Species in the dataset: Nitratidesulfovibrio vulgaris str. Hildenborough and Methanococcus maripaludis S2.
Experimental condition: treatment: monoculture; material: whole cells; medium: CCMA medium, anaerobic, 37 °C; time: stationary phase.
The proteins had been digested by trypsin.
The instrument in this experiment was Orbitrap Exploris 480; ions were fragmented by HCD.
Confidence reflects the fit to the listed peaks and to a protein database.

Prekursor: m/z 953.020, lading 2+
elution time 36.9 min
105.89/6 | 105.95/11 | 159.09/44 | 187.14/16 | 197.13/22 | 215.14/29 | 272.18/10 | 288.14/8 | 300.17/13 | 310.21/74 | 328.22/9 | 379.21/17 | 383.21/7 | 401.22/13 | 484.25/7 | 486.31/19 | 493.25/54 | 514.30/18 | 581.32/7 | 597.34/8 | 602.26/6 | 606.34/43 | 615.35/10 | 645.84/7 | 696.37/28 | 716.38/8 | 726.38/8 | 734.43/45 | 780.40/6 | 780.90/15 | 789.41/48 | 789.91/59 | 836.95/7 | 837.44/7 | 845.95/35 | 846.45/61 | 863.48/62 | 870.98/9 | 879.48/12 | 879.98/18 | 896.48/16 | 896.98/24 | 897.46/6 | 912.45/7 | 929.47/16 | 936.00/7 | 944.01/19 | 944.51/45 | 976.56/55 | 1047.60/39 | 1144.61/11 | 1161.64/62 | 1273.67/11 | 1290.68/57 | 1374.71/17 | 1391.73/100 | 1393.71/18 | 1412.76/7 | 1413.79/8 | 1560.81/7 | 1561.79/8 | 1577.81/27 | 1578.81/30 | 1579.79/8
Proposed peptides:
- LTLWTENAIEKINGRF | 99%
PTMs: none; Calculated mass: 1904.0156 Da; Matched intensity: 89%; Cleavages seen: 13 of 15; Source protein: Large ribosomal subunit protein uL4 (rpl4, P60846); Location: 237-252; Protein's organism: Methanococcus maripaludis; Precursor neutral mass: 1904.025 Da; Order not shown by the fragments: G14-F16
Fragment matches: 159.09 is immonium W | 187.14 is a2 | 197.13 is b2-H2O | 215.14 is b2 | 272.18 is LW-CO internal | 288.14 is WT internal | 300.17 is LW internal | 310.21 is b3-H2O | 328.22 is b3 | 379.21 is y3 | 383.21 is TLW-H2O internal | 401.22 is TLW internal | 486.31 is a4 | 493.25 is y4 | 514.30 is b4 | 581.32 is y10^2+ | 597.34 is b5-H2O | 606.34 is y5 | 615.35 is b5 | 645.84 is y11^2+ | 696.37 is y12^2+ | 726.38 is b6-H2O | 734.43 is y6 | 780.40 is y13-H2O^2+ | 780.90 is y13-NH3^2+ | 789.41 is y13^2+ | 789.91 is y13^2+ isotope | 836.95 is y14-H2O^2+ | 837.44 is y14-NH3^2+ | 845.95 is y14^2+ | 846.45 is y7-NH3 | 863.48 is y7 | 896.48 is y15^2+ | 896.98 is y15^2+ isotope | 912.45 is b8-NH3 | 929.47 is b8 | 944.01 is p-H2O^2+ | 944.51 is p-NH3^2+ | 976.56 is y8 | 1047.60 is y9 | 1144.61 is y10-NH3 | 1161.64 is y10 | 1290.68 is y11 | 1374.71 is y12-NH3 | 1391.73 is y12 | 1577.81 is y13 | 1578.81 is y13 isotope